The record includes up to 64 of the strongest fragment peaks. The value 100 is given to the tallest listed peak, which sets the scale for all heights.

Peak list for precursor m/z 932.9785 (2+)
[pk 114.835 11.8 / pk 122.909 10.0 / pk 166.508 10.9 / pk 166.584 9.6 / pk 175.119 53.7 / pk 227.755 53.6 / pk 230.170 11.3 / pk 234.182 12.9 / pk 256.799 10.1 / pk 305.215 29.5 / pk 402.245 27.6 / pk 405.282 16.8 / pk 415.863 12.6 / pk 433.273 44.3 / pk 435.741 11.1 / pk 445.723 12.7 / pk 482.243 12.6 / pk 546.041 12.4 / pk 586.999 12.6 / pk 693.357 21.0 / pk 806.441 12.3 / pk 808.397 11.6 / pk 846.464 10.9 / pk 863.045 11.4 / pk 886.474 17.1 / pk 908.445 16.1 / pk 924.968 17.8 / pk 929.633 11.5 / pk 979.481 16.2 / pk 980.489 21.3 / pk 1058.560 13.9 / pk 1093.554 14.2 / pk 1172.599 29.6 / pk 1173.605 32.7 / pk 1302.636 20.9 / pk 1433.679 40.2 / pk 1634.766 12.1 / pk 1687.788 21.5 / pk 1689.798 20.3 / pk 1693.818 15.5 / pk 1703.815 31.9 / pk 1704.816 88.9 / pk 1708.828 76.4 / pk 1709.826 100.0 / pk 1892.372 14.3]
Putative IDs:
1. (tmtpro)-QMENTALQNEVQR: secure
PTMs: a TMTpro tag on the N-terminus
Theoretical neutral mass: 1863.9434 Da
Precursor error: -0.5 ppm
Matched intensity: 30%
Bonds covered: 7 of 12
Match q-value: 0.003
Protein's organism: Homo sapiens
Order not shown by the fragments: M2-E3, L7-E10, V11-Q12
Annotated peaks: y1 175.12 | b1 433.27 | y10 13C 1173.61 | y10 1172.60 | tag ion 305.22 | y3 402.25 | b3 693.36 | y7 886.47 | a1 405.28 | b6 979.48 | b5 908.45 | y9 1058.56

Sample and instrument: Organism: Homo sapiens. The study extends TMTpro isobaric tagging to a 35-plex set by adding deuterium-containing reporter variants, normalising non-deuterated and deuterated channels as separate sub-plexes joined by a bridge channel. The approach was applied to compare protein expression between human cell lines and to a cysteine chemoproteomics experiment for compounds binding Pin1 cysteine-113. The sample: material: cells. The digestion used trypsin. Fragmentation | HCD.